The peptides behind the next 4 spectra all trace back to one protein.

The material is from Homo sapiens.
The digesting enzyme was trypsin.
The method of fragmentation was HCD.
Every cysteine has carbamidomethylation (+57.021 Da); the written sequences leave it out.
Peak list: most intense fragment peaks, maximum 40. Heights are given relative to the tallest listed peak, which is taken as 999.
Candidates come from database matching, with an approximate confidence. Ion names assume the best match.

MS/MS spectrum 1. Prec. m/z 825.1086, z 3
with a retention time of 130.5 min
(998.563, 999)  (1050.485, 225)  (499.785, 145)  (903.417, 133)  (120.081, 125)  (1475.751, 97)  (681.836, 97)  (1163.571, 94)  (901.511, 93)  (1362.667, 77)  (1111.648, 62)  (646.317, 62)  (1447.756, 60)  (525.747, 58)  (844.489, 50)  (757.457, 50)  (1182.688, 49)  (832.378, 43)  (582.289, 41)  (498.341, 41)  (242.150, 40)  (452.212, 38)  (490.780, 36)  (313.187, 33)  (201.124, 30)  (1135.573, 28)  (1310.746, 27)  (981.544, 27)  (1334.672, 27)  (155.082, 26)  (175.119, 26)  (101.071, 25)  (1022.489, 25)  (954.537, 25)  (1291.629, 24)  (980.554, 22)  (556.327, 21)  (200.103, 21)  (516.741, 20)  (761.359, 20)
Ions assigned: 175.119: y1+ +R, 498.341: y4+ +PLL, 757.457: y7+ +GTT, 844.489: y8+ +S, 901.511: y9+ +G, 998.563: y10+ +P, 499.785: y10++, 1111.648: y11+ +L, 556.327: y11++, 1182.688: y12+ +A, 1310.746: y13+ +Q, 646.317: b6+, 832.378: b8+ +GE, 903.417: b9+ +A, 452.212: b9++, 1050.485: b10+ +F, 525.747: b10++, 1163.571: b11+ +I, 582.289: b11++, 1291.629: b12+ +Q, 1362.667: b13+ +A, 681.836: b13++, 1475.751: b14+ +L, 980.554: y10-H2O+, 981.544: y10-NH3+, 490.780: y10-H2O++, 516.741: b10-H2O++, 1022.489: a10+, 1135.573: a11+, 1334.672: a13+, 1447.756: a14+, 155.082: int(PG), 200.103: int(QA), 242.150: int(IQ), 313.187: int(IQA), 101.071: Imm-Q, 120.081: Imm-F
Peptide: TRSTAEGEAFIQALPGSGTTPLLR
P(correct): 99%
Close rivals: none found

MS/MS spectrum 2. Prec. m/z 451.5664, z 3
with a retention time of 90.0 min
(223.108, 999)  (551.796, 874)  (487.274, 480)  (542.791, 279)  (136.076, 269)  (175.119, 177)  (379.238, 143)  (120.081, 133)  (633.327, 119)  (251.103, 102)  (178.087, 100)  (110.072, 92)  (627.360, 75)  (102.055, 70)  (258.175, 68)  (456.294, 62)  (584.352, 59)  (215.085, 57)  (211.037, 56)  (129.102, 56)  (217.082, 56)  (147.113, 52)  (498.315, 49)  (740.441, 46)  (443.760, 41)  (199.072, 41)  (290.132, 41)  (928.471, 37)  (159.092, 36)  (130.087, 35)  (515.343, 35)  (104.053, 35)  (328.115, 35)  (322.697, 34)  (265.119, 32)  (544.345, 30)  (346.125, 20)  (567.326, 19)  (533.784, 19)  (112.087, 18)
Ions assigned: 175.119: y1+ +R, 515.343: y4+ +ALR, 258.175: y4++, 322.697: y5++ +E, 379.238: y6++ +L, 443.760: y7++ +E, 487.274: y8++ +S, 551.796: y9++ +Q[Deamidated], 633.327: y10++ +Y, 251.103: b2+ +SY, 498.315: y4-NH3+, 627.360: y5-NH3+, 740.441: y6-NH3+, 542.791: y9-H2O++, 223.108: a2+, 199.072: int(Q[Deamidated]S-H2O), 217.082: int(Q[Deamidated]S), 328.115: int(Q[Deamidated]SE-H2O), 346.125: int(Q[Deamidated]SE), 102.055: Imm-E, 112.087: Imm-R-NH3, 136.076: Imm-Y
Peptide: SYQ[Deamidated]SELEALRR
P(correct): 99%
Close rivals: none found

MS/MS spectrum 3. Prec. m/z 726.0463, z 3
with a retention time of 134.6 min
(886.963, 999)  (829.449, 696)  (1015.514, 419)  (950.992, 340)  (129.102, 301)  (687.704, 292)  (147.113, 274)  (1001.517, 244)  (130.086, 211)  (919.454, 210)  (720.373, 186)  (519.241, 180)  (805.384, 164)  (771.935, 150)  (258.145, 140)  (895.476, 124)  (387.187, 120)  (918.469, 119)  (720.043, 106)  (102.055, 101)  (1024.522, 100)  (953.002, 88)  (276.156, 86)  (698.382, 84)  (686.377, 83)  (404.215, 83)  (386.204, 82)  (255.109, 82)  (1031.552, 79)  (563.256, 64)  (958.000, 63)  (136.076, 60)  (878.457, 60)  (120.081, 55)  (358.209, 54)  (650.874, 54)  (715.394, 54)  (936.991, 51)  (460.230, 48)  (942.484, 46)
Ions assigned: 147.113: y1+ +K, 276.156: y2+ +E, 404.215: y3+ +Q, 519.241: y4+ +D, 686.377: y11++, 953.002: y15++, 687.704: y16+++ +R, 563.256: b4+, 805.384: b6+ +IE, 918.469: b7+ +L, 1031.552: b8+ +L, 650.874: b10++ +LR, 715.394: b11++ +E, 771.935: b12++ +L, 829.449: b13++ +D, 886.963: b14++ +D, 950.992: b15++ +Q, 1015.514: b16++ +E, 129.102: y1-H2O+, 130.086: y1-NH3+, 258.145: y2-H2O+, 386.204: y3-H2O+, 387.187: y3-NH3+, 255.109: b2-NH3+, 878.457: b14-NH3++, 942.484: b15-NH3++, 720.043: p-H2O+++, 720.373: p-NH3+++, 102.055: Imm-E, 136.076: Imm-Y
Peptide: DRYQIELLLRELDDQEK
P(correct): 99%
Close rivals: none found

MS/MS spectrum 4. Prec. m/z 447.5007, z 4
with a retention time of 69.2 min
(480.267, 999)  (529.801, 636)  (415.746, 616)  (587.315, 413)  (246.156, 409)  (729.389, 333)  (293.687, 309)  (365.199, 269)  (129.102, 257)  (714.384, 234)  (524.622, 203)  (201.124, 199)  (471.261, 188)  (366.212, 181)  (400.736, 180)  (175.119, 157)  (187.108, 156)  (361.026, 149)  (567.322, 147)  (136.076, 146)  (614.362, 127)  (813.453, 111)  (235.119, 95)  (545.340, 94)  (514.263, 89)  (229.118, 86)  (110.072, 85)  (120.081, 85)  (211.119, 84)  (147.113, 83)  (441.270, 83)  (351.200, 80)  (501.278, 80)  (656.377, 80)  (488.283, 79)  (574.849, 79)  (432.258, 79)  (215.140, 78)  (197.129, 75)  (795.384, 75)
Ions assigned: 175.119: y1+ +R, 246.156: y2+ +A, 488.283: y4+ +LE, 366.212: y6++ +SR, 415.746: y7++ +V, 480.267: y8++ +E, 529.801: y9++ +V, 587.315: y10++ +D, 524.622: y13+++ +REL, 567.322: y14+++ +K, 501.278: b4+, 614.362: b5+ +L, 729.389: b6+ +D, 365.199: b6++, 471.261: y4-NH3+, 714.384: y6-NH3+, 813.453: y7-NH3+, 187.108: int(VS), 201.124: int(LD-CO), 229.118: int(LD), 514.263: int(RELD)
Peptide: SKRELDVEVSRLEAR
P(correct): 99%
Close rivals: none found

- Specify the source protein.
  Periplakin (PPL, O60437).